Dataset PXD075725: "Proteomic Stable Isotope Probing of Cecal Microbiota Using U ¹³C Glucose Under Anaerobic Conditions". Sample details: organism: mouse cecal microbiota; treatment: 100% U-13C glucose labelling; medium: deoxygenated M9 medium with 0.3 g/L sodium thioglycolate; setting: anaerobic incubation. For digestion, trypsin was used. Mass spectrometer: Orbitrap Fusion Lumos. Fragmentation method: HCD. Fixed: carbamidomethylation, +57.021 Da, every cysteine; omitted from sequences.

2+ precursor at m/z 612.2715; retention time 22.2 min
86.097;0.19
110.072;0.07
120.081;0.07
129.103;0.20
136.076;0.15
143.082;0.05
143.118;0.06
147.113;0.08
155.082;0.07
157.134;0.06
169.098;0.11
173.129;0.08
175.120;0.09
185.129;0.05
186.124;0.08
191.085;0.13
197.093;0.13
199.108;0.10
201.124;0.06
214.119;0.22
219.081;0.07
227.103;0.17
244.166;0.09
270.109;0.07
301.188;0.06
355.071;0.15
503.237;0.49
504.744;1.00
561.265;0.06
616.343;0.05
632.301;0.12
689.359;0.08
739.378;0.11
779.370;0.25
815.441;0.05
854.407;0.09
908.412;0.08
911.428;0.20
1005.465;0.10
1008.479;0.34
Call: MSPEFADEAAR (secure, 99%)
PTMs: none | Elemental formula: C51H78N14O19S | Share of listed intensity explained: 25% | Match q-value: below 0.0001 | Observed mass: 1222.528 Da | Order not shown by the fragments: M1-S2, D7-A10
Peak labels: 503.237 is y9^2, 779.370 is y7, 191.085 is a2, 632.301 is y6, 1005.465 is y9, 175.120 is y1, 908.412 is y8, 219.081 is b2, 120.081 is imm F, 561.265 is y5
Further peaks fit a co-eluting peptide: VNPGDGAFYGPK (2+), giving 147.113 is y1, 214.119 is b2, 244.166 is y2, 301.188 is y3, 739.378 is y7, 854.407 is y8, 911.428 is y9, 1008.479 is y10